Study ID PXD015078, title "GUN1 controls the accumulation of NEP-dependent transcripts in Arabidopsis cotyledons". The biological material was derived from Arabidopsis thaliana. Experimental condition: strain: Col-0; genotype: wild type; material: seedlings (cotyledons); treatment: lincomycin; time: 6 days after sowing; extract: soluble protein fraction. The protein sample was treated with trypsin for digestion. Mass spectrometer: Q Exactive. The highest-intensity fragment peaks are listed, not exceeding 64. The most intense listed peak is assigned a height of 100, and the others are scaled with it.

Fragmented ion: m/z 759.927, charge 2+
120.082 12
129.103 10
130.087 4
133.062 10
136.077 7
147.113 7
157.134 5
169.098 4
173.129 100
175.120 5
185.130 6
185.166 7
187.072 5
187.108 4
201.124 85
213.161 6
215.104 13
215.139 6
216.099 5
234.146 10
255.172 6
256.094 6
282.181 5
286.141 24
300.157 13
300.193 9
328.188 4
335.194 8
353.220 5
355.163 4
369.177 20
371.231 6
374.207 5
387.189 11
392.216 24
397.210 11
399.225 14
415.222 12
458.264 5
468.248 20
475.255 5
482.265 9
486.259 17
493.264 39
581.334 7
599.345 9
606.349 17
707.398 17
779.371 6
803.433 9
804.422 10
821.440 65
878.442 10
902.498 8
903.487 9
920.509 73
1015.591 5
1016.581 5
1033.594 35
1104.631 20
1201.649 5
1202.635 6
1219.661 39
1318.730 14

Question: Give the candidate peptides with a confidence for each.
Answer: SLVDALVNTLTGTSK
ID confidence: almost certain, 99%

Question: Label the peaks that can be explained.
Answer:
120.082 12 unassigned
129.103 10 y1-H2O
130.087 4 y1-NH3
133.062 10 unassigned
136.077 7 unassigned
147.113 7 y1
157.134 5 internal AL-CO
169.098 4 unassigned
173.129 100 a2
175.120 5 unassigned
185.130 6 internal AL
185.166 7 internal LV-CO
187.072 5 internal DA
187.108 4 internal VD-CO
201.124 85 b2
213.161 6 internal LV
215.104 13 internal VD
215.139 6 internal TL
216.099 5 internal NT
234.146 10 y2
255.172 6 unassigned
256.094 6 unassigned
282.181 5 b3-H2O
286.141 24 internal VDA
300.157 13 internal DAL
300.193 9 b3
328.188 4 internal LVD
335.194 8 y3
353.220 5 unassigned
355.163 4 unassigned
369.177 20 unassigned
371.231 6 unassigned
374.207 5 y4-H2O
387.189 11 unassigned
392.216 24 y4
397.210 11 b4-H2O
399.225 14 internal LVDA
415.222 12 b4
458.264 5 a5
468.248 20 b5-H2O
475.255 5 y5-H2O
482.265 9 unassigned
486.259 17 b5
493.264 39 y5
581.334 7 b6-H2O
599.345 9 b6
606.349 17 y6
707.398 17 y7
779.371 6 unassigned
803.433 9 y8-H2O
804.422 10 unassigned
821.440 65 y8
878.442 10 unassigned
902.498 8 y9-H2O
903.487 9 y9-NH3
920.509 73 y9
1015.591 5 y10-H2O
1016.581 5 unassigned
1033.594 35 y10
1104.631 20 y11
1201.649 5 y12-H2O
1202.635 6 y12-NH3
1219.661 39 y12
1318.730 14 y13